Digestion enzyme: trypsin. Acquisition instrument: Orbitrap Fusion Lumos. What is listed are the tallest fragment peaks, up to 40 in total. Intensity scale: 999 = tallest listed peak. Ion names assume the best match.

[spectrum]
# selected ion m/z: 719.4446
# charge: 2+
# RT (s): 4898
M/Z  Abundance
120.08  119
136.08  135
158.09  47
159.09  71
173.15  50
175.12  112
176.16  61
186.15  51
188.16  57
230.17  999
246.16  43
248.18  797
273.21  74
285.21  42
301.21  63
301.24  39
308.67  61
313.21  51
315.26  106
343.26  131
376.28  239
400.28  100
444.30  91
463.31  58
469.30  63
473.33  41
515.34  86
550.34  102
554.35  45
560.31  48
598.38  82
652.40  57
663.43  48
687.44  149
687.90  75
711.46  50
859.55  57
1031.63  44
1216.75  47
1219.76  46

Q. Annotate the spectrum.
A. 230.17 intact tag, 376.28 y1, 687.44 prec-CH4SO^2, 343.26 b1, 315.26 a1, 550.34 y3, 444.30 b2, 515.34 b3, 598.38 b4-CH4SO, 463.31 y2, 859.55 y6-CH4SO, 711.46 b5-CH4SO, 663.43 y4, 1031.63 y8-CH4SO

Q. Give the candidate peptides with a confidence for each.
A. [TMT6plex]-LTAM[Oxidation]LISSK[TMT6plex], firm, 99%